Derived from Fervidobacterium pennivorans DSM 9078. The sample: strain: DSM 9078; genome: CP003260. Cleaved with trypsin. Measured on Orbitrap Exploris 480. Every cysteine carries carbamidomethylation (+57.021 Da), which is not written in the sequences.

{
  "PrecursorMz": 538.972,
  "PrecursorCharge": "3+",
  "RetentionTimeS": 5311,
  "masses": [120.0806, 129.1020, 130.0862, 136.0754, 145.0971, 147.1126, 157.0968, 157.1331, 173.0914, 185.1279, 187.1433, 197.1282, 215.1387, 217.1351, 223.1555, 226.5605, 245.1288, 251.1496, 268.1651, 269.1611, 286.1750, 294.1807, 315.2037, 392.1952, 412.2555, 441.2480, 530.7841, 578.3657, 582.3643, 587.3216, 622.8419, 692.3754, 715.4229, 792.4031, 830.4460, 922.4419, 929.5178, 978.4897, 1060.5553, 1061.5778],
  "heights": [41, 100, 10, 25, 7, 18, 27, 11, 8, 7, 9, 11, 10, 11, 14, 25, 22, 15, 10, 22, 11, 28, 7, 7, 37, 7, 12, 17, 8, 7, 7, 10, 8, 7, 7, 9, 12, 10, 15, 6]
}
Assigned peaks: a2 at 129.1020, b2 at 157.0968, y2-H2O at 251.1496, internal LTA-H2O at 268.1651, y2 at 269.1611, internal LTA at 286.1750, y9++ at 530.7841, y5 at 578.3657, y10++ at 587.3216, y11++ at 622.8419, y6 at 715.4229, y7 at 830.4460, y8 at 929.5178, y9 at 1060.5553
Match: GVLTAIMVDHPVIHL
Estimated confidence: very strong, 99%
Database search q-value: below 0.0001 | Species: Fervidobacterium pennivorans | Measured neutral mass: 1613.894 Da